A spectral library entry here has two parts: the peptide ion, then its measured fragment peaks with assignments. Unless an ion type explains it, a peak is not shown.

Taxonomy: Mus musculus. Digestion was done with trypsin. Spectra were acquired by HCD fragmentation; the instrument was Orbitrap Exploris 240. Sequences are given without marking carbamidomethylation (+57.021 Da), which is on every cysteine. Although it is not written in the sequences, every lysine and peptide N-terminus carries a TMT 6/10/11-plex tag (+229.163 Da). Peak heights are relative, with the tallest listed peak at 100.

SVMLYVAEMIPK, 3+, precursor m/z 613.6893
136.075 <34> immonium Y
171.113 <4> VA internal
201.087 <7> AE internal
230.169 <17> intact tag
237.167 <10> y2²⁺
261.091 <2> EM internal
376.275 <20> y1
416.268 <2> b2
473.328 <100> y2
547.311 <15> b3
586.412 <6> y3
632.400 <3> a4
660.394 <44> b4
717.455 <3> y4
795.466 <2> a5
823.458 <65> b5
922.525 <14> b6
993.564 <10> b7
1122.605 <15> b8
Probability correct: 99%

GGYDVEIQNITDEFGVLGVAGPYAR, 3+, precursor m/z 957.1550
120.081 <29> immonium F
136.076 <21> immonium Y
155.081 <7> GP internal
171.112 <12> LG internal
175.119 <31> y1
200.139 <8> NI-CO internal
217.082 <7> TD internal
228.134 <8> NI internal
230.170 <42> intact tag
242.150 <8> IQ internal
243.109 <10> QN internal
245.077 <7> DE internal
341.218 <47> LGVA internal
346.124 <8> TDE internal
356.192 <8> IQN internal
506.273 <13> y4
563.293 <37> y5
622.303 <44> b4
634.328 <31> y6
659.845 <14> y13-NH3²⁺
721.371 <31> b5
733.401 <10> y7
790.420 <67> y8
850.414 <100> b6
903.504 <38> y9
963.498 <54> b7
1002.570 <7> y10
1059.592 <32> y11
1091.557 <23> b8
1205.599 <25> b9
1206.665 <14> y12
1318.685 <11> b10
1335.702 <7> y13
1551.781 <17> y15
Probability correct: 99%

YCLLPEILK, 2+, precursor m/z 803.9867
136.076 <4> immonium Y
183.149 <4> LP-CO internal
199.107 <3> PE-CO internal
211.144 <3> LP internal
227.102 <7> PE internal
230.170 <73> intact tag
246.127 <2> CL-CO internal
274.121 <3> CL internal
340.186 <11> LPE internal
365.238 <12> a1
376.275 <41> y1
393.233 <23> b1
453.271 <3> LLPE internal
489.359 <24> y2
525.269 <13> a2
553.264 <52> b2
602.443 <17> y3
638.352 <27> a3
666.347 <67> b3
731.485 <4> y4
751.436 <15> a4
779.431 <67> b4
828.538 <100> y5
941.622 <18> y6
977.530 <3> a6
1005.526 <18> b6
1054.708 <6> y7
1118.610 <10> b7
1214.738 <10> y8
1231.695 <6> b8
Probability correct: 99%

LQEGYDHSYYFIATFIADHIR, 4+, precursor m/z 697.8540
110.071 <33> immonium H
120.081 <100> immonium F
136.075 <19> immonium Y
175.119 <17> y1
213.134 <3> y3²⁺
221.128 <8> TF-CO internal
225.098 <5> HS internal
233.164 <9> FI-CO internal
249.123 <4> TF internal
251.102 <2> SY internal
253.093 <5> DH internal
261.159 <3> FI internal
288.202 <5> y2
306.166 <4> y5²⁺
324.130 <6> ADH internal
343.254 <4> b1
362.708 <4> y6²⁺
408.235 <6> y3-NH3
414.165 <3> SYY internal
425.261 <49> y3
437.214 <3> IADH internal
471.312 <3> b2
536.766 <28> b7²⁺
540.288 <17> y4
571.277 <38> b8-H2O²⁺
580.282 <60> b8²⁺
594.297 <4> y5-NH3
600.354 <5> b3
611.325 <59> y5
652.808 <54> b9-H2O²⁺
657.375 <6> b4
661.813 <53> b9²⁺
707.380 <3> y6-NH3
724.408 <38> y6
734.340 <7> b10-H2O²⁺
743.344 <80> b10²⁺
807.872 <4> b11-H2O²⁺
816.879 <41> b11²⁺
820.439 <5> b5
871.477 <24> y7
873.421 <8> b12²⁺
908.939 <3> b13²⁺
935.466 <32> b6
950.458 <7> b14-H2O²⁺
972.524 <20> y8
1043.561 <15> y9
1072.525 <7> b7
1159.558 <3> b8
Probability correct: 99%